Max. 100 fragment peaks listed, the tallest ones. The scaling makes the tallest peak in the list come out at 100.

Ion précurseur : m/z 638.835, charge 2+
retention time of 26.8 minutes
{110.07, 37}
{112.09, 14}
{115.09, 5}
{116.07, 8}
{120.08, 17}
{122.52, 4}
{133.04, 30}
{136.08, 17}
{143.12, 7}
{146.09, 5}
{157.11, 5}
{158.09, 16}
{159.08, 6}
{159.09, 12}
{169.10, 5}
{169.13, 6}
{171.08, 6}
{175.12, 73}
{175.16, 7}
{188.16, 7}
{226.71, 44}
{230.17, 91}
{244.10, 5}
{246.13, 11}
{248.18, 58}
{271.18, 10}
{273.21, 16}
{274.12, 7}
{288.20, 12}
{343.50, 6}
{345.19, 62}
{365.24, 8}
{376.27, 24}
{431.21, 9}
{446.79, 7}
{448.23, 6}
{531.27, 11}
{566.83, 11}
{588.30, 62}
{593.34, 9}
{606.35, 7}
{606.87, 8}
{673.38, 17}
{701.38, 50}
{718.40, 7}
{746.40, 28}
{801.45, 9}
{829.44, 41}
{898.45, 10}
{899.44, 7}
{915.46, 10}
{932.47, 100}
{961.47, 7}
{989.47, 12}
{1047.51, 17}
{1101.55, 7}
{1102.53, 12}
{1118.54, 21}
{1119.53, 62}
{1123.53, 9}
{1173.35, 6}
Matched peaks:
y(1) 175.12
y(2) 288.20
y(3) 448.23
y(6) 746.40
y(7) 932.47
b(1) 345.19
b(2) 531.27
b(3) 588.30
b(4) 701.38
b(5) 829.44
b(6) 989.47
y(1)-H2O 157.11
y(1)-NH3 158.09
y(2)-NH3 271.18
y(3)-NH3 431.21
y(7)-NH3 915.46
a(4) 673.38
a(5) 801.45
a(6) 961.47
int(WG) 244.10
int(C(cam)L-CO) 246.13
int(C(cam)L) 274.12
imm R-NH3 112.09
imm C(cam) 133.04
imm W 159.09
cleaved tag 230.17
Match: (tmt)-DWGLQC(cam)LR (confident, 99%)
Formula: C53[13C]4H90N15[15N]O15S
Bond coverage: 7 of 7
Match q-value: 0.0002
Neutral mass: 1275.655 Da
Order not fixed by the main ion series: none

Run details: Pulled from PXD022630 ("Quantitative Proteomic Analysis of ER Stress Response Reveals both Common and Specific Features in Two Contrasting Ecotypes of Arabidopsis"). The sample was sourced from Arabidopsis thaliana. Sample conditions: material: whole seedlings. Digestion: trypsin. Mass spectrometer Q Exactive, fragmentation HCD.